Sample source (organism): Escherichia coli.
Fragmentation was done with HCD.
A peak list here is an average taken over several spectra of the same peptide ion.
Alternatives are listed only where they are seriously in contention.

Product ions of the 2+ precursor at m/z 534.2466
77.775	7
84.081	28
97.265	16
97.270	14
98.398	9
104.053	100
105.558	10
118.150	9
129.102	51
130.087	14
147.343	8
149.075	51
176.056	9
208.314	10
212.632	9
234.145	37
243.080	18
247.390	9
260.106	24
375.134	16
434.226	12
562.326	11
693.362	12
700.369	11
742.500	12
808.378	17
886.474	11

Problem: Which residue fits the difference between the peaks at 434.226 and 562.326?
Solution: With a residue mass of 128.095, lysine (K) matches the gap of 128.100.

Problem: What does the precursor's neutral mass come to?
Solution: Using (m/z − 1.00728) × 2, the mass is 1066.479 Da.

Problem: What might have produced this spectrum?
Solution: MQDMKAESK
Estimated probability: 99%

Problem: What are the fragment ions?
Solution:
mz,ion
234.15,y2
434.23,y4
562.33,y5
693.36,y6
260.11,b2
375.13,b3
129.10,y1-H2O
130.09,y1-NH3
243.08,b2-NH3
84.08,immonium K-NH3
104.05,immonium M

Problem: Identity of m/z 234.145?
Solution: Peak m/z 234.145 -> y2: the last 2 residues (SK), charge 1+.

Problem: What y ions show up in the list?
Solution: y2, y4, y5 and y6.

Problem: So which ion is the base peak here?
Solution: m/z 104.053 represents immonium M, namely the immonium ion of methionine.

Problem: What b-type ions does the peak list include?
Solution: b2 and b3.